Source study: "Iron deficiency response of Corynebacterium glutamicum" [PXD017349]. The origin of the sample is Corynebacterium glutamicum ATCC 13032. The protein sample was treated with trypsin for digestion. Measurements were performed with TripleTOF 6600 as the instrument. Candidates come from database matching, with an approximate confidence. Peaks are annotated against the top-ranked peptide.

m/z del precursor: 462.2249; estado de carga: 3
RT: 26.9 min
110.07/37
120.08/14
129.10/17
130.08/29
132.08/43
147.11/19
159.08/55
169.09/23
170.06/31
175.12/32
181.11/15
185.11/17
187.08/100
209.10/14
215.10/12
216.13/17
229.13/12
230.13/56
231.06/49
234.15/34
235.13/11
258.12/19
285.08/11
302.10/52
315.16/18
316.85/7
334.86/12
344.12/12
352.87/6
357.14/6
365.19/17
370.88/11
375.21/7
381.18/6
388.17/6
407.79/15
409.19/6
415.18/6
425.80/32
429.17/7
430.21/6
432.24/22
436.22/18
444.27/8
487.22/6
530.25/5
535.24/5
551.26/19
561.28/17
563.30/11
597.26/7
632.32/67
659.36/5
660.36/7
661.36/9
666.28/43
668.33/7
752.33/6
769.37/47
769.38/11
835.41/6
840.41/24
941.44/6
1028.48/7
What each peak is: y(1) +R at 175.12, y(3) +WA at 432.24, y(4) +E at 561.28, y(5) +A at 632.32, y(6) +H at 769.37, y(7) +A at 840.41, y(8) +T at 941.44, y(9) +S at 1028.48, b(2) +VD at 215.10, y(2)-NH3 at 229.13, y(6)-NH3 at 752.33, int(AHAE) at 409.19, imm(H) at 110.07
Candidates: {"VDAASTAHAEWAR": "confident, 99%"}
Modified residues: none | Chemical formula: C59H89N19O20 | Theoretical neutral mass: 1383.6531 Da | Precursor error: -0.2 ppm | Share of listed intensity explained: 23% | Species: Corynebacterium glutamicum